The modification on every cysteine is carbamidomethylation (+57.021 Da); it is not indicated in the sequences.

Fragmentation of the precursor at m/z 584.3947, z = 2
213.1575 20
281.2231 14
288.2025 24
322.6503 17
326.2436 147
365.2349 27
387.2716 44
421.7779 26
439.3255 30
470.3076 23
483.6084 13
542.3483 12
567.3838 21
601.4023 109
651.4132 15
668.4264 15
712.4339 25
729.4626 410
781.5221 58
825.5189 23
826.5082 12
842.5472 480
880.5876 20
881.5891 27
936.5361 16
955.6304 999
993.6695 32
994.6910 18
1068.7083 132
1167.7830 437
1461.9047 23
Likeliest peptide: VILLQK(+86.04)VIR, probability 90%
Share of listed intensity explained: 94%
Backbone bonds with an ion: 8 of 8
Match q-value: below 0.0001
Source protein: Unconventional myosin-VIIa (Myo7a, P97479)
Protein positions: 748-756
Protein's organism: Mus musculus
Residues whose order the peaks leave open: none
Peaks accounted for:
213.1575: b2
288.2025: y2
326.2436: b3
365.2349: y5(2+)
387.2716: y3
421.7779: y6(2+)
439.3255: b4
567.3838: b5
601.4023: y4
712.4339: y5-NH3
729.4626: y5
781.5221: b6
825.5189: y6-NH3
842.5472: y6
880.5876: b7
955.6304: y7
993.6695: b8
1068.7083: y8
1167.7830: parent

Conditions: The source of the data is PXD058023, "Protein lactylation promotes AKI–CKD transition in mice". This one is from Mus musculus. Sample details: material: kidney. The protease here was trypsin. The mass spectrometer was timsTOF Pro. The peak lists were processed by MaxQuant, which moves fragments of known charge to their 1+ m/z.